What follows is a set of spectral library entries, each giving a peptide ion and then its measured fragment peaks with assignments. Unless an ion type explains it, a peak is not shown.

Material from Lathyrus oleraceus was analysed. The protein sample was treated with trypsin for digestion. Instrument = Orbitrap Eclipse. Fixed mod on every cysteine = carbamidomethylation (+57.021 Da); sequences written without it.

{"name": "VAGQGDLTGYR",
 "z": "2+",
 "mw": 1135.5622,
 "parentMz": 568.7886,
 "data": {"84.044": [5, "imm Q-NH3"], "86.096": [8, "imm L/I"], "101.071": [5, "imm Q"], "129.065": [5, "internal AG"], "136.076": [7, "imm Y"], "143.118": [37, "a2"], "158.092": [3, "y1-NH3"], "171.113": [29, "b2"], "175.119": [12, "y1"], "186.087": [12, "internal GQ"], "187.144": [3, "internal LT-CO"], "197.128": [3, "internal LT-H2O"], "200.139": [3, "a3"], "215.139": [3, "internal LT"], "228.135": [5, "b3"], "257.124": [6, "internal AGQ"], "338.183": [3, "y2"], "395.205": [18, "y3"], "446.221": [11, "y8-H2O^2"], "475.224": [11, "y9-NH3^2"], "483.735": [3, "y9^2"], "496.252": [27, "y4"], "510.248": [3, "y10-H2O^2"], "510.742": [4, "y10-NH3^2"], "559.780": [5, "p-H2O^2"], "609.337": [37, "y5"], "724.362": [13, "y6"], "781.385": [100, "y7"], "892.414": [5, "y8-NH3"], "909.442": [12, "y8"], "949.438": [7, "y9-NH3"], "966.466": [77, "y9"], "1020.474": [4, "y10-NH3"], "1037.502": [23, "y10"]}}
Confidence: 0.99

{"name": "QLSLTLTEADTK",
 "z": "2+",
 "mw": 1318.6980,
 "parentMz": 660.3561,
 "data": {"129.102": [19, "y1-H2O"], "130.086": [8, "y1-NH3"], "147.112": [16, "y1"], "173.128": [7, "internal LS-CO"], "197.128": [21, "internal LT-H2O"], "201.123": [5, "internal LS"], "214.155": [43, "a2"], "215.139": [6, "internal LT"], "224.139": [12, "b2-H2O"], "225.123": [6, "b2-NH3"], "242.150": [19, "b2"], "248.160": [34, "y2"], "311.171": [10, "b3-H2O"], "312.155": [15, "b3-NH3"], "329.182": [9, "b3"], "363.188": [6, "y3"], "417.163": [6, "internal TEAD"], "424.256": [6, "b4-H2O"], "434.224": [13, "y4"], "526.287": [14, "b5-NH3"], "563.267": [16, "y5"], "651.351": [100, "p-H2O^2"], "664.314": [48, "y6"], "777.399": [46, "y7"], "860.428": [6, "y8-H2O"], "878.446": [65, "y8"], "991.527": [19, "y9"], "1054.540": [14, "b10-H2O"], "1060.547": [5, "y10-H2O"], "1078.562": [78, "y10"]}}
Confidence: 0.99

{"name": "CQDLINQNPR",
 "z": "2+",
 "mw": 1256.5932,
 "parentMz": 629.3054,
 "data": {"133.043": [18, "a1"], "175.119": [4, "y1"], "255.145": [6, "y2-NH3"], "271.086": [4, "b2-H2O"], "272.070": [12, "b2-NH3"], "272.172": [23, "y2"], "289.097": [27, "b2"], "369.189": [5, "y3-NH3"], "386.113": [8, "b3-H2O"], "386.215": [14, "y3"], "387.098": [18, "b3-NH3"], "404.124": [56, "b3"], "489.214": [9, "a4"], "499.198": [3, "b4-H2O"], "500.182": [7, "b4-NH3"], "514.274": [15, "y4"], "517.209": [19, "b4"], "540.285": [4, "y9-H2O^2"], "611.292": [12, "y5-NH3"], "620.300": [15, "p-H2O^2"], "620.792": [4, "p-NH3^2"], "724.373": [5, "y6-NH3"], "741.401": [78, "y6"], "854.484": [43, "y7"], "952.482": [5, "y8-NH3"], "969.510": [100, "y8"], "1080.541": [10, "y9-NH3"], "1097.568": [4, "y9"]}}
Confidence: 0.99

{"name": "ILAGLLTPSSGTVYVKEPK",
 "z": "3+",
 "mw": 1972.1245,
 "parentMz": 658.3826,
 "data": {"129.102": [12, "y1-H2O"], "136.075": [12, "imm Y"], "143.118": [8, "internal GL-CO"], "147.112": [6, "y1"], "171.113": [5, "internal GL"], "187.144": [7, "internal LT-CO"], "197.129": [7, "internal LT-H2O"], "199.180": [98, "a2"], "215.139": [13, "internal LT"], "226.155": [6, "y2-H2O"], "227.175": [46, "b2"], "242.150": [29, "y4-H2O^2"], "244.166": [40, "y2"], "284.197": [8, "internal GLL"], "298.214": [5, "b3"], "327.240": [20, "a4"], "355.196": [6, "y3-H2O"], "355.235": [23, "b4"], "385.245": [7, "internal GLLT"], "440.323": [9, "a5"], "468.319": [8, "b5"], "501.303": [12, "y4"], "520.279": [6, "internal YVKE"], "597.821": [7, "y11^2"], "600.372": [9, "y5"], "637.345": [6, "y12-H2O^2"], "646.349": [85, "y12^2"], "687.868": [8, "y13-H2O^2"], "696.873": [39, "y13^2"], "753.414": [9, "y14^2"], "753.917": [10, "y14^2 13C"], "763.433": [20, "y6"], "838.464": [10, "y16^2"], "862.503": [7, "y7"], "864.984": [5, "y17-H2O^2"], "873.983": [16, "y17^2"], "874.484": [20, "y17^2 13C"], "1020.566": [13, "y9"], "1090.588": [6, "y10-NH3"], "1107.600": [10, "y10"], "1194.637": [15, "y11"], "1291.687": [100, "y12"], "1392.734": [17, "y13"], "1393.735": [18, "y13 13C"]}}
Confidence: 0.99

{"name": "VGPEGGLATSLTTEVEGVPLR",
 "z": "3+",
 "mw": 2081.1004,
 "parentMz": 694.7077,
 "data": {"129.102": [5, "a2"], "157.097": [3, "b2"], "173.129": [3, "internal SL-CO"], "175.119": [13, "y1"], "183.113": [5, "internal SL-H2O"], "185.092": [6, "internal TT-H2O"], "193.132": [4, "y3^2"], "201.123": [8, "internal SL"], "203.102": [5, "internal TT"], "213.087": [4, "internal TE-H2O"], "227.103": [6, "internal PE"], "229.118": [6, "internal EV"], "231.098": [11, "internal TE"], "284.124": [6, "internal GPE"], "286.139": [4, "internal VEG"], "355.200": [3, "a4"], "368.230": [14, "y3-NH3"], "383.194": [6, "b4"], "385.256": [64, "y3"], "484.326": [12, "y4"], "541.347": [100, "y5"], "610.321": [9, "b7"], "652.377": [7, "y6-H2O"], "653.368": [5, "y6-NH3"], "670.389": [98, "y6"], "681.358": [10, "b8"], "764.395": [9, "b9-H2O"], "769.458": [62, "y7"], "782.407": [7, "b9"], "851.426": [18, "b10-H2O"], "869.437": [13, "b10"], "880.488": [5, "y8-H2O"], "898.501": [28, "y8"], "964.508": [11, "b11-H2O"], "982.522": [12, "b11"], "999.547": [28, "y9"], "1065.561": [13, "b12-H2O"], "1083.568": [9, "b12"], "1100.594": [18, "y10"], "1166.606": [9, "b13-H2O"], "1295.646": [7, "b14-H2O"], "1313.657": [12, "b14"]}}
Confidence: 0.99